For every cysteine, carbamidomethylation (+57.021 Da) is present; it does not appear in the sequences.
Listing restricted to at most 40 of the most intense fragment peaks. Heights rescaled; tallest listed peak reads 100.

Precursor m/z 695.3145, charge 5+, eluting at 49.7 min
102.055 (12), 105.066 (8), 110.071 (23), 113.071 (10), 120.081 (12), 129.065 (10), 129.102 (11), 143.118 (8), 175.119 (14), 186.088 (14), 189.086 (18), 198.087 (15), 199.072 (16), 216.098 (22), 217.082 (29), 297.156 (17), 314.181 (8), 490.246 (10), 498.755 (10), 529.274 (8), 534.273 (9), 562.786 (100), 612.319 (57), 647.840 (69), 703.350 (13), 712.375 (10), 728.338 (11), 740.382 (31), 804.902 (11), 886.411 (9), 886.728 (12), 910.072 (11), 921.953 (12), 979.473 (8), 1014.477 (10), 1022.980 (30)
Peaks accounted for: y1 (175.119) | y7 (703.350) | y9²⁺ (498.755) | y10²⁺ (534.273) | y11²⁺ (562.786) | y12²⁺ (612.319) | y13²⁺ (647.840) | y15²⁺ (740.382) | y16²⁺ (804.902) | y18²⁺ (921.953) | y19²⁺ (979.473) | y20²⁺ (1022.980) | y27³⁺ (910.072) | b5 (529.274) | y9-NH3²⁺ (490.246) | y20-NH3²⁺ (1014.477) | internal GA (129.065) | internal GQ (186.088) | internal SE-CO (189.086) | internal QS-H2O (198.087) | internal SE-H2O (199.072) | internal QS (216.098) | internal SE (217.082) | immonium E (102.055) | immonium H (110.071) | immonium F (120.081)
What it could be:
1. RGVSESQ(+0.98)ASDSEGHSDFSEGQAVGAHRQSGAGQR	medium
2. RGVSESQASDSEGHSDFSEGQAVGAHRQSGAGQR with an M+1 precursor	very low
Either deamidation, or the instrument picked a heavier isotope.
Neutral mass: 3471.536 Da

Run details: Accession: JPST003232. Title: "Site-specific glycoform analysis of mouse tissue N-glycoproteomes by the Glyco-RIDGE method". Source species: Mus musculus. Sample details: material: stomach. The enzyme used for digestion was trypsin. Which instrument? LTQ Orbitrap Velos.